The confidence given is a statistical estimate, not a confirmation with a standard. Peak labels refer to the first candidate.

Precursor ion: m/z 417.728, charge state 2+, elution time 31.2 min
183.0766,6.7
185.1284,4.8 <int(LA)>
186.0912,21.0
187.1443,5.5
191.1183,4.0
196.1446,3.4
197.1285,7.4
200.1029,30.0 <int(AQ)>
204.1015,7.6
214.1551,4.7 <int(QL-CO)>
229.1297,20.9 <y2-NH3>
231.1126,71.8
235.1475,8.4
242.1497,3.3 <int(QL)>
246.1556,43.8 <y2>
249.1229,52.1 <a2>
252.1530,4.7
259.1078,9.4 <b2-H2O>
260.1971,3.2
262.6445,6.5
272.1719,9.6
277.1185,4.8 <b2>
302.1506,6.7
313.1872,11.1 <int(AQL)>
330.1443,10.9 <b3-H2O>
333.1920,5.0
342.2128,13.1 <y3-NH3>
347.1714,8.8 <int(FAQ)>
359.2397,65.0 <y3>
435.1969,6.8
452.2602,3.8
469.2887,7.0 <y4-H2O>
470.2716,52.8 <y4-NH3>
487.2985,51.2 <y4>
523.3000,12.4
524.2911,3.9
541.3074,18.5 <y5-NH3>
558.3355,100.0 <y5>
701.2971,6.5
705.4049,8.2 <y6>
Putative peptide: EFAQLAR
Reliability: almost certain, 99%
Could also be: none found
Modified residues: none
Calculated mass: 833.4396 Da
Backbone bonds with an ion: 5 of 6
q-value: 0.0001
Neutral mass: 833.441 Da

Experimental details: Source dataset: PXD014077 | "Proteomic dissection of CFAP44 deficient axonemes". The biological material was derived from Leishmania mexicana MHOM/GT/2001/U1103. Proteolysis: trypsin. Instrument: Q Exactive, HCD.